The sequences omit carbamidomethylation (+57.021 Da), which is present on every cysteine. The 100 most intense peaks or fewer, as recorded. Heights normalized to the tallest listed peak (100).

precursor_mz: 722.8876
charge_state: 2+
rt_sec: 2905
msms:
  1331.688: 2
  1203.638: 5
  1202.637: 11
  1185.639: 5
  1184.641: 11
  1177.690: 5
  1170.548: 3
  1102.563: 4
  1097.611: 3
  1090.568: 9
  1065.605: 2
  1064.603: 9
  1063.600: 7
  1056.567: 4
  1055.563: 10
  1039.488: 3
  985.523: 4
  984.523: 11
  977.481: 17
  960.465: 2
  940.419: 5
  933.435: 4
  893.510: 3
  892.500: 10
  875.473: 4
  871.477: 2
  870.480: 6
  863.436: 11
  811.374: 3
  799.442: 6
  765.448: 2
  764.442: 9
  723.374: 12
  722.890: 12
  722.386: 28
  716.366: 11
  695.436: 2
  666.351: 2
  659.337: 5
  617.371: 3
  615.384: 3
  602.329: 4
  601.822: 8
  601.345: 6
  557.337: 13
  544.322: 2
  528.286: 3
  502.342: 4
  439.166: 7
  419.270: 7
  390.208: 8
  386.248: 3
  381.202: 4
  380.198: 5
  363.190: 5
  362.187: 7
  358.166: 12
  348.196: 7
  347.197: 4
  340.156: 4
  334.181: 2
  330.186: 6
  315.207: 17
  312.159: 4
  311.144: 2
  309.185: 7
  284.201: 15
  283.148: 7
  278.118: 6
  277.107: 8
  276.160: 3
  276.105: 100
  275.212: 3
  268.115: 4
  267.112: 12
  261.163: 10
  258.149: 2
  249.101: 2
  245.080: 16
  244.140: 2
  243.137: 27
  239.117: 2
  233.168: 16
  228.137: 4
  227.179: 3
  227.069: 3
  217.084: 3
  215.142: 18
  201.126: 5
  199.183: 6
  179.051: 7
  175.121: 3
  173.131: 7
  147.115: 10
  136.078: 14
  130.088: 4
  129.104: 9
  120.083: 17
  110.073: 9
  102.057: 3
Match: LEFYQFDNLKK (0.99)
Monoisotopic mass: 1443.7398 Da
Precursor error: +14.4 ppm
Share of listed intensity explained: 28%
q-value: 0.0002
Taxon: Carnobacterium maltaromaticum
Order not fixed by the main ion series: N8-L9
Matched peaks: y1 (147.115); y2 (275.212); y4 (502.342); y5 (617.371); y5^2 (309.185); y6 (764.442); y7 (892.500); y8 (1055.563); y8^2 (528.286); y9 (1202.637); y9^2 (601.822); y10 (1331.688); y10^2 (666.351); b2 (243.137); b3 (390.208); y1-H2O (129.104); y1-NH3 (130.088); y7-NH3 (875.473); b6-NH3 (811.374); a2 (215.142); parent^2 (722.890); imm. E (102.057); imm. F (120.083); imm. Y (136.078); b2 M+1 (244.140); y9^2 M+1 (602.329); y6 M+1 (765.448); y7 M+1 (893.510); y8 M+1 (1056.567); y9 M+1 (1203.638)
Likely co-fragmented peptide: IFSLNANQPLAEK, charge 2, m/z 722.90; its peaks: b2 (261.163); y2 (276.160); y3 (347.197); b3 (348.196); y5 (557.337); y7 (799.442); y8 (870.480); y9 (984.523); b9 (985.523); y10 (1097.611); y11 (1184.641)

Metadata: The sample: material: bacterial cells; medium: meat simulation medium; time: exponential growth phase. The protease used was trypsin. Instrument = Q Exactive HF-X; fragmentation = HCD.